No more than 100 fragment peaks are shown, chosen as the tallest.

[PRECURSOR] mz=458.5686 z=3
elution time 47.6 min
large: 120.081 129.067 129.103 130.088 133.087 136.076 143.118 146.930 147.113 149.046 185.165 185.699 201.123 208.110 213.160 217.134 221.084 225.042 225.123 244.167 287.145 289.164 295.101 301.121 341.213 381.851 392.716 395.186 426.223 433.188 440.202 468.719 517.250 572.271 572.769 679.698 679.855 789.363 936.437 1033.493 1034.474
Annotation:
ion	m/z
y2 +NR	289.164
y3 +H	426.223
y4(2+) +F	287.145
y6 +SE	789.363
y6(2+)	395.186
y7 +F	936.437
y7(2+)	468.719
y8 +P	1033.493
y8(2+)	517.250
b2 +VL	213.160
b3 +Q	341.213
y9-18(2+)	572.271
y9-17(2+)	572.769
a2	185.165
imm(F)	120.081
Matches:
1) VLQPFSEFHNR - 99%
Elemental formula: C63H92N18O17
Theoretical neutral mass: 1372.6888 Da
Precursor mass error: -3.5 ppm
Matched intensity: 54%
Bonds covered: 7 of 10
Protein's organism: Aspergillus oryzae
Precursor neutral mass: 1372.684 Da
Order taken from the database: V1-L2, S6-E7, N10-R11

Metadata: Species listed for the study: Lathyrus oleraceus and Aspergillus oryzae RIB40. Proteins were cut into peptides with trypsin. Instrument = Orbitrap Exploris 480.